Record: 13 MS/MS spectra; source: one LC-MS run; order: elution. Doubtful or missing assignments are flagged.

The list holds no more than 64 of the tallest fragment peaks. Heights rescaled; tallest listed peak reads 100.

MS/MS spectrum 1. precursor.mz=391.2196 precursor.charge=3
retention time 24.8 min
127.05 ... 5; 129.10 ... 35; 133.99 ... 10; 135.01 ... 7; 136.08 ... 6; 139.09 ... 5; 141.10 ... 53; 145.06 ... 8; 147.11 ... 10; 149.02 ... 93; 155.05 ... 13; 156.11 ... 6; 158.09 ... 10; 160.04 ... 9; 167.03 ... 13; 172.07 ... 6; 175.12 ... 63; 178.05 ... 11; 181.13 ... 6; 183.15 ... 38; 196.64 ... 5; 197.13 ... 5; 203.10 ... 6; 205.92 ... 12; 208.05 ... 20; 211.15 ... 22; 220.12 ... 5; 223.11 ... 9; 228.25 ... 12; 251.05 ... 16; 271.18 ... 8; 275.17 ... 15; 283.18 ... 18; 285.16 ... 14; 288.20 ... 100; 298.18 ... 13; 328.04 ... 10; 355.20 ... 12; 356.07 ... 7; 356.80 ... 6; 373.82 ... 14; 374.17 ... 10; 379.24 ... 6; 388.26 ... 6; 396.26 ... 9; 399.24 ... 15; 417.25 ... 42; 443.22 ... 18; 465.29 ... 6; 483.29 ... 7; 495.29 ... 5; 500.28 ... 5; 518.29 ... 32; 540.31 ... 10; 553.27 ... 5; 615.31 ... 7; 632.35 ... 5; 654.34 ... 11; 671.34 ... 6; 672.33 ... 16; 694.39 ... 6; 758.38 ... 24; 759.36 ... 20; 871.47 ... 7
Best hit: (+57.02)-KPLSGNTELR [toss-up]
Peak assignments: y2 at 288.20; y1 at 175.12; y3 at 417.25; int(PL-CO) at 183.15; y4 at 518.29; y7-H2O at 758.38; int(PL) at 211.15; y7-NH3 at 759.36; b2 at 283.18; y6-NH3 at 672.33; y3-H2O at 399.24; int(PLS) at 298.18; int(PLSG) at 355.20; b5 at 540.31; y1-NH3 at 158.09; b3 at 396.26; int(SG) at 145.06; y2-NH3 at 271.18; y5-NH3 at 615.31; b4 at 483.29; b3-NH3 at 379.24; b4-H2O at 465.29; y6-H2O at 671.34; int(GN) at 172.07; int(SG-H2O) at 127.05; y4-H2O at 500.28

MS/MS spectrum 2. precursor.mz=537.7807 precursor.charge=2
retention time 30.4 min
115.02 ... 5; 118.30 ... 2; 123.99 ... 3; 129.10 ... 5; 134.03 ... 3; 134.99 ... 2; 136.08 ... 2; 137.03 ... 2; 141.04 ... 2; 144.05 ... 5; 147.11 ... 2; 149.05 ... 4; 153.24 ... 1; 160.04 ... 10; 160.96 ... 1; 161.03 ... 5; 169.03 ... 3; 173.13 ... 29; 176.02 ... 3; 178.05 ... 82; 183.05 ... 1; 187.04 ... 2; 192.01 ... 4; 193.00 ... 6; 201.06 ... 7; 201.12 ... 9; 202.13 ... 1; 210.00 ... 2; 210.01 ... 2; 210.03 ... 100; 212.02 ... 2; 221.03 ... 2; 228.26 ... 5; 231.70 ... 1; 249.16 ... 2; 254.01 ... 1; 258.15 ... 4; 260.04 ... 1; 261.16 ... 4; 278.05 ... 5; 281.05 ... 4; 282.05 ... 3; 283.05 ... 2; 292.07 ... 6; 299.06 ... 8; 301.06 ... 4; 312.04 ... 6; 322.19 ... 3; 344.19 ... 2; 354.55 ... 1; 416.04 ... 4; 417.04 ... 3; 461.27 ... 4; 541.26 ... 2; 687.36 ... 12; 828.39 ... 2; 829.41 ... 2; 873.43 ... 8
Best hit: SIGEPESQVK isolated at M+1 [likely]
Peak assignments: a2 at 173.13; y6 at 687.36; b2 at 201.12; y8 at 873.43; y1-H2O at 129.10; b3 at 258.15; y4 at 461.27; y6²⁺ at 344.19; b8 at 828.39; y1 at 147.11

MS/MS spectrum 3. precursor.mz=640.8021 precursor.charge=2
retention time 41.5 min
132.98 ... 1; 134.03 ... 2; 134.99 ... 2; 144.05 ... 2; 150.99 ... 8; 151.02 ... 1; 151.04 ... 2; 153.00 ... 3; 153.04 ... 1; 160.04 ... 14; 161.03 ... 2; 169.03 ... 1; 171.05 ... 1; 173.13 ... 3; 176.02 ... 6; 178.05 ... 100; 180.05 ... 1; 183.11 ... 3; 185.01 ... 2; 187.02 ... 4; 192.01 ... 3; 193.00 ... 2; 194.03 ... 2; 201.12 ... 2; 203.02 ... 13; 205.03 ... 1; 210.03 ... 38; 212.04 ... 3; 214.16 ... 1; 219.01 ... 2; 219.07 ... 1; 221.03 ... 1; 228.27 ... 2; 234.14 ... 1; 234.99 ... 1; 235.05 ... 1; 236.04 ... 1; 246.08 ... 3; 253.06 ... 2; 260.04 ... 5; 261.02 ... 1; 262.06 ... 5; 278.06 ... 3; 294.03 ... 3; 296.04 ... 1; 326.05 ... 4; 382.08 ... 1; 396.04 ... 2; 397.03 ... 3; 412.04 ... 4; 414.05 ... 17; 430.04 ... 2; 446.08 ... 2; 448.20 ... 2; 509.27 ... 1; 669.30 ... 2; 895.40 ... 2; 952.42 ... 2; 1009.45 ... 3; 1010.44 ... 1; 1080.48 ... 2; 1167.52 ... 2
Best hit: ISAGGPEC(+57.02)FQSK [very likely]
Molecular formula: C54H85N15O19S; Mass error: +2.3 ppm; Intensity explained: 8%; Bonds covered: 8 of 11
Peak assignments: y9 at 1009.45; b2-H2O at 183.11; a2 at 173.13; y11 at 1167.52; y7 at 895.40; y10 at 1080.48; y8 at 952.42; b2 at 201.12; y5 at 669.30; y7²⁺ at 448.20; y4 at 509.27; y2 at 234.14

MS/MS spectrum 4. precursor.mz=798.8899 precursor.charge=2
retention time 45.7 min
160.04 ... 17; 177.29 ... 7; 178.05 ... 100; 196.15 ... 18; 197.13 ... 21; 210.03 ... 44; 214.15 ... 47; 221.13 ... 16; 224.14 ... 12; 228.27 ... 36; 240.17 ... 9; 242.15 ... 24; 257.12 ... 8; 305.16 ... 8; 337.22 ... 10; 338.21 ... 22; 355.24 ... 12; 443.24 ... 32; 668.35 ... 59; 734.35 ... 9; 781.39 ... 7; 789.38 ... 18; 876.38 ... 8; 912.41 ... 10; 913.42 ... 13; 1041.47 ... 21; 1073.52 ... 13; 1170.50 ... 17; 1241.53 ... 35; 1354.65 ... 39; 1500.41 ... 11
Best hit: QILAEEDEPQPNGR isolated at M+1 [near certain]
Molecular formula: C66H106N20O26; Intensity explained: 54%; Bonds covered: 8 of 13
Peak assignments: y6 at 668.35; a2 at 214.15; y12 at 1354.65; y11 at 1241.53; y4 at 443.24; b2 at 242.15; b3-NH3 at 338.21; y9 at 1041.47; p-H2O²⁺ at 789.38; y10 at 1170.50; y8 M+1 at 913.42; b3 at 355.24; b2-H2O at 224.14; y8 at 912.41; b3-H2O at 337.22; y13²⁺ at 734.35

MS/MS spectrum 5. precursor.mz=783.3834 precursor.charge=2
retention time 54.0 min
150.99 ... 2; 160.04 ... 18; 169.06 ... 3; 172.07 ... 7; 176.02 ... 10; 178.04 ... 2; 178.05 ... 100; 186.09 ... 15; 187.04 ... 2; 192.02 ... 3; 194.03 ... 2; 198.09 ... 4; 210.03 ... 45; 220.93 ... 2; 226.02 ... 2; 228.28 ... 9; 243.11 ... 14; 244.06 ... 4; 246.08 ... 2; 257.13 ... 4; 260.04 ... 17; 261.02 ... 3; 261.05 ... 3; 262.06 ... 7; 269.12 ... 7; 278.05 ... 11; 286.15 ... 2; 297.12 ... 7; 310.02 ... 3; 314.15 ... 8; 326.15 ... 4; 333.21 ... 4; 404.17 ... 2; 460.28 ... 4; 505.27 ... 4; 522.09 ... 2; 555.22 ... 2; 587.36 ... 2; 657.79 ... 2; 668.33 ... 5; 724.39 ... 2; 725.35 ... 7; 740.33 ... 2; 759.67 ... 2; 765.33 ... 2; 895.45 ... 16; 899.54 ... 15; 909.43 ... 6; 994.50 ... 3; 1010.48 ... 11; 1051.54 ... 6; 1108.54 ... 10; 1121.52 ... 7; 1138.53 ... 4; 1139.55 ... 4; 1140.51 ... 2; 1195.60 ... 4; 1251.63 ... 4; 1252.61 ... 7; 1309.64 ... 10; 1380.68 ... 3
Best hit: GNAALQTGNYDEAIK isolated at M+1 [near certain]
Molecular formula: C66H105N19O25; Intensity explained: 15%; Bonds covered: 7 of 14
Peak assignments: b3 at 243.11; y9 at 1010.48; b4 at 314.15; b2 at 172.07; y10-NH3 at 1121.52; b4-NH3 at 297.12; y8 at 909.43; y11 at 1251.63; y4 at 460.28; y10 at 1138.53; a4 at 286.15

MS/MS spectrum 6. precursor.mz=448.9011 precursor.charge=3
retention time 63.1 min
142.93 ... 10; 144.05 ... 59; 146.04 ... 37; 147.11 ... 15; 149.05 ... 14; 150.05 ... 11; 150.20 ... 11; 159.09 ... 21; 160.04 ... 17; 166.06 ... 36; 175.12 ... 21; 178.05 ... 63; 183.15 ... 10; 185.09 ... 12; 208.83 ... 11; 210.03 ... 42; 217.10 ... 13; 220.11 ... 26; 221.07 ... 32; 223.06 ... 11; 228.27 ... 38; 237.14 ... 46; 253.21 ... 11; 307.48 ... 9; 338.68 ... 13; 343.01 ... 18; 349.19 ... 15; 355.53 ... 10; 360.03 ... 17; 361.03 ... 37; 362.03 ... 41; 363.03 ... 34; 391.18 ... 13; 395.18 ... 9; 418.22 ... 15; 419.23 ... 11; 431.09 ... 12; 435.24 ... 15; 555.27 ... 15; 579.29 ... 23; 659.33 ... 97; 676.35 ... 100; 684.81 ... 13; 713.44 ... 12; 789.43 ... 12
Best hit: FNGVHIPGSPYR isolated at M+1 [near certain]
Molecular formula: C62H90N18O16; Intensity explained: 28%; Bonds covered: 6 of 11
Peak assignments: y6 at 676.35; y6-NH3 at 659.33; y5 at 579.29; y1 at 175.12; y3 at 435.24; b5 at 555.27; b4 at 418.22; y6²⁺ at 338.68; y7 at 789.43

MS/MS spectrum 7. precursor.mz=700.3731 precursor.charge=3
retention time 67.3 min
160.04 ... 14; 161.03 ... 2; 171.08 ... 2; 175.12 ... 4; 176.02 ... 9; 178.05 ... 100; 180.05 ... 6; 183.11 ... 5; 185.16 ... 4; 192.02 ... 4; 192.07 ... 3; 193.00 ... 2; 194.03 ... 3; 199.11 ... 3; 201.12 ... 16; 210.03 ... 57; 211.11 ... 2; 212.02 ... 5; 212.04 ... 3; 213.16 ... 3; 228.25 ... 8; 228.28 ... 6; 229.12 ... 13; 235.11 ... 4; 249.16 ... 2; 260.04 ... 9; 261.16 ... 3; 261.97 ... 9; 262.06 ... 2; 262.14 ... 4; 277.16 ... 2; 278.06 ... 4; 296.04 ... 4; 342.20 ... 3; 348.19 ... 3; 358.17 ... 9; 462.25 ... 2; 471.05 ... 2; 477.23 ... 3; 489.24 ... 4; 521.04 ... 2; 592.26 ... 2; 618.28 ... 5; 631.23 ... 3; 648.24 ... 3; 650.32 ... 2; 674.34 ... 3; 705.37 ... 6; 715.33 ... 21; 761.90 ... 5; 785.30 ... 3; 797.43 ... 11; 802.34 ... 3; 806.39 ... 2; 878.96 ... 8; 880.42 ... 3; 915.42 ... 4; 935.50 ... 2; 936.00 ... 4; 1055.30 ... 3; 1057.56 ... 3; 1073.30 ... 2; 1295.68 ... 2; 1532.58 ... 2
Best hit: EVIYALNTHNIRPDSIDK isolated at M+1 [near certain]
Molecular formula: C92H148N26O30; Intensity explained: 19%; Bonds covered: 10 of 17
Peak assignments: a2 at 201.12; b2 at 229.12; y14²⁺ at 797.43; y15²⁺ at 878.96; y12²⁺ at 705.37; y13²⁺ at 761.90; y2 at 262.14; y16²⁺ M+1 at 936.00; b3 at 342.20; y9 at 1057.56; y6 at 674.34; y11 at 1295.68; b2-H2O at 211.11; y4 at 462.25; y16²⁺ at 935.50

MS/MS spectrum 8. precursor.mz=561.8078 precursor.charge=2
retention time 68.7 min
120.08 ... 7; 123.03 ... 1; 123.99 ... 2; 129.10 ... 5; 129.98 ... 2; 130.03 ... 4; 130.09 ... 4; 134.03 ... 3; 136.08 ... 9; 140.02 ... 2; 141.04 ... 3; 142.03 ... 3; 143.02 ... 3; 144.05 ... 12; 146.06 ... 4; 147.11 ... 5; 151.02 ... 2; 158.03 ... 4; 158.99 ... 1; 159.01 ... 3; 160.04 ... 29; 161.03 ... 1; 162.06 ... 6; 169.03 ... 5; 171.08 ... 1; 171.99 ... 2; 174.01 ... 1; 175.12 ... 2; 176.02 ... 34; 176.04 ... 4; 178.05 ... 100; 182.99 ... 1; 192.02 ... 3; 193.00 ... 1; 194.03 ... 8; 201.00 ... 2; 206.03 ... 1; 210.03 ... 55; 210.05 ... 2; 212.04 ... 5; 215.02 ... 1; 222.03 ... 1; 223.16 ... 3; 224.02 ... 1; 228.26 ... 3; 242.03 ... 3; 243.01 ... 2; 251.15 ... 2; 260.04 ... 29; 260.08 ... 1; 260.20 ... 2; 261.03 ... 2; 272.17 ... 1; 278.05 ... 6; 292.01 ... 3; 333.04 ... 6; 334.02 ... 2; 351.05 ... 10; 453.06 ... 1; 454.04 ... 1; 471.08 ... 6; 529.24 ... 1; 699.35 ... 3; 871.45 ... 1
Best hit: HIDYLGYIK isolated at M+1 [toss-up]
Peak assignments: immonium Y at 136.08; y1-H2O at 129.10; y1 at 147.11; y1-NH3 at 130.09; a2 at 223.16; b6 at 699.35; b2 at 251.15; y2 at 260.20; y7 at 871.45; b4 at 529.24

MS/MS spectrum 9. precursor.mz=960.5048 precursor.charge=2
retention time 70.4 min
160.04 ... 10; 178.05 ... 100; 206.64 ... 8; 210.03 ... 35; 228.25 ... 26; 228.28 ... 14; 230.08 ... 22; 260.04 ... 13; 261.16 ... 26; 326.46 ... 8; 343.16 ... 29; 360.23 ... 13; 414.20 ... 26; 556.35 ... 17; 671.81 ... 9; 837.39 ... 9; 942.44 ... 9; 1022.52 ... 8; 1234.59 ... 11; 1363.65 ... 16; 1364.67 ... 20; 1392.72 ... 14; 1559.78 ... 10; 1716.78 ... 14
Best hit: NDIAIAEHQLEEPVVNK isolated at M+1 [near certain]
Molecular formula: C83H135N23O29; Intensity explained: 37%; Bonds covered: 7 of 16; From protein: Riboflavin kinase (LOC112458657, A0A6J1Q924)
Peak assignments: b3 at 343.16; b4 at 414.20; y2 at 261.16; b2 at 230.08; y5 at 556.35; b12 at 1363.65; y12 at 1392.72; y3 at 360.23; b14 at 1559.78

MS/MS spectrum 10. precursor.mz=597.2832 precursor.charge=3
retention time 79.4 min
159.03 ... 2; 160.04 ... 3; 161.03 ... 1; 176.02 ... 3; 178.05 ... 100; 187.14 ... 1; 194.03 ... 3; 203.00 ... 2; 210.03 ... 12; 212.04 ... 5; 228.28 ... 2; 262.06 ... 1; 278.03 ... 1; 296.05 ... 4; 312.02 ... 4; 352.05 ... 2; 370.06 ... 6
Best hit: no confident match

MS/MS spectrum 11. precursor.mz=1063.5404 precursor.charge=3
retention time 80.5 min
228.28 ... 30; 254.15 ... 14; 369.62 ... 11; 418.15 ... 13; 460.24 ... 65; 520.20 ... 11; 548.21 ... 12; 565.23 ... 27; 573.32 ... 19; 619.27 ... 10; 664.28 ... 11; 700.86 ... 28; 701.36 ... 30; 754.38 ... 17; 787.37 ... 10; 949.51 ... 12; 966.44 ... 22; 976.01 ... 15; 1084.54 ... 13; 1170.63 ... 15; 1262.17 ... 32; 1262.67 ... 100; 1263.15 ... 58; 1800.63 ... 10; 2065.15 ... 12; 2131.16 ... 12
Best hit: SSENFVPGNEIDKPC(+57.02)TIKGNAELILPSEK isolated at M+2 [likely]; or SSENFVPGN(+0.98)EIDKPC(+57.02)TIKGNAELILPSEK isolated at M+1 [long shot]
The extra dalton could be deamidation or an isotope peak.
Peak assignments for the leading candidate: y23²⁺ M+1 at 1262.67; y4 at 460.24; y23²⁺ at 1262.17; b5 at 565.23; y5 at 573.32; y11 at 1170.63; int(VPG) at 254.15; b4 at 418.15; y17²⁺ at 949.51; b6 at 664.28

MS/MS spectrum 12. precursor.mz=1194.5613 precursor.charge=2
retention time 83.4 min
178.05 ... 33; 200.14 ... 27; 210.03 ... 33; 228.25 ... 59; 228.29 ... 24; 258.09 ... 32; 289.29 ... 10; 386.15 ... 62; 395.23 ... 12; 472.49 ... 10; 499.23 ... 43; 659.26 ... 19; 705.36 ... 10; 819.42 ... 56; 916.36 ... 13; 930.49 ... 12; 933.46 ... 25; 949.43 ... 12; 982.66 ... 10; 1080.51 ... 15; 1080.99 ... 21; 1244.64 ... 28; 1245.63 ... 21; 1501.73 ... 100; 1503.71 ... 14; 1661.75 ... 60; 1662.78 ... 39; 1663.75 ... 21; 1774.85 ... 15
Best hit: NIPC(+57.02)QIC(+57.02)PC(+57.02)PLTNPSNQFAR isolated at M+1 [very likely]
Molecular formula: C100H159N31O31S3; Intensity explained: 54%; Bonds covered: 7 of 19
Peak assignments: y13 at 1501.73; int(PC(+57.02)Q) at 386.15; y14 at 1661.75; y7 at 819.42; int(IPC(+57.02)Q) at 499.23; y11 at 1244.64; a2 at 200.14; y8 at 933.46; int(PC(+57.02)QIC(+57.02)) at 659.26; y18²⁺ at 1080.51; y15 at 1774.85

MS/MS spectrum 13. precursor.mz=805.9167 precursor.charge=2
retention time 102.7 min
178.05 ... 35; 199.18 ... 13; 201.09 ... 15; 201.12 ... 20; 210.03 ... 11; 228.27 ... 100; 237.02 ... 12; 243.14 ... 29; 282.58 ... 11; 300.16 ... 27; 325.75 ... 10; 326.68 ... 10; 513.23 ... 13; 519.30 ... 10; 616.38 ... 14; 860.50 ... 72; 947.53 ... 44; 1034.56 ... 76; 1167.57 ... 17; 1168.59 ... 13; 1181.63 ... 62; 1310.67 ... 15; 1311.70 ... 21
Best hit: ADLEFSSPFTLQVR isolated at M+1 [very likely]
Molecular formula: C73H112N18O23; Intensity explained: 52%; Bonds covered: 6 of 13
Peak assignments: y9 at 1034.56; y7 at 860.50; y10 at 1181.63; y8 at 947.53; int(LE) at 243.14; b3 at 300.16; y11 at 1310.67; y5 at 616.38

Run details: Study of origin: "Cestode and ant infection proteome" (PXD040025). The sample analysed here came from Temnothorax nylanderi. The study asks how the cestode Anomotaenia brevis changes its ant intermediate host Temnothorax nylanderi, which lives longer and changes behaviour and colour when infected. Haemolymph proteomes of infected ants and uninfected ants were compared to find parasite-secreted proteins and shifts in host proteins. Digestion of the proteins employed trypsin. Peptides were fragmented with HCD and the spectra were recorded on Q Exactive HF.